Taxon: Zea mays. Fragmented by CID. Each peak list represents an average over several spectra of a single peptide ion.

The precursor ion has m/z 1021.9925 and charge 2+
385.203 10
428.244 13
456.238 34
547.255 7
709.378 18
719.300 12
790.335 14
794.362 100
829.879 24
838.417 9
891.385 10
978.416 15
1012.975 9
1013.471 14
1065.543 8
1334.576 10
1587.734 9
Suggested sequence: VDGLAPGVENLSTAGDDAWR (prob. 0.90)
Theoretical neutral mass: 2041.9705 Da; Backbone bonds with an ion: 9 of 19
What each peak is:
547.255  y4
719.300  y6
790.335  y7
891.385  y8
978.416  y9
1334.576  y12
794.362  y15^2
829.879  y16^2
385.203  b4
456.238  b5
709.378  b8
838.417  b9
1065.543  b11
428.244  a5
1012.975  precursor-H2O^2
1013.471  precursor-NH3^2